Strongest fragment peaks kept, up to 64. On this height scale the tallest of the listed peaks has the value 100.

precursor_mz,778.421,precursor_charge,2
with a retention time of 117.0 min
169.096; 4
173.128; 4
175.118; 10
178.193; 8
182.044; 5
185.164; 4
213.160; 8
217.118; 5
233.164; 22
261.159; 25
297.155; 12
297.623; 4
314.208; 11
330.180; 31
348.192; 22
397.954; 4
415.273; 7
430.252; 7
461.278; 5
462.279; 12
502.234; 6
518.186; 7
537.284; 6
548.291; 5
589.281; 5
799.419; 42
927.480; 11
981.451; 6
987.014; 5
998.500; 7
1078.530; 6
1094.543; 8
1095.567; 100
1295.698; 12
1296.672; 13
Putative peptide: LFSLPAQPLWNNR 0.99
Modified residues: none | Elemental formula: C73H110N20O18 | Calculated monoisotopic mass: 1554.8307 Da | Bond coverage: 8 of 12 | Neutral mass: 1554.827 Da | Residues the ladder does not order: L1-F2, P8-L9, W10-N12
Marked peaks: y9 (1095.57), y6 (799.42), b3-H2O (330.18), b2 (261.16), a2 (233.16), b3 (348.19), int(PAQ) (297.16), y11 (1295.70), y7 (927.48), y1 (175.12), y8 (998.50), y9-NH3 (1078.53), y9 2+ (548.29), y4 (589.28), b4 (461.28), int(PA) (169.10)

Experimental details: This one is from Homo sapiens. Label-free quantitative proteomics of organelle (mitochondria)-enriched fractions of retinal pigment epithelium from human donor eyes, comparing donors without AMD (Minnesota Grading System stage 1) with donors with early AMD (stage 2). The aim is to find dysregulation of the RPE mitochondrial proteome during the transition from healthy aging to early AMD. Recorded for this sample: material: retinal pigment epithelium, organelle-enriched fraction; clinical group: no AMD (Minnesota Grading System stage 1). Digestion enzyme: trypsin. Data were collected on Orbitrap Fusion Lumos.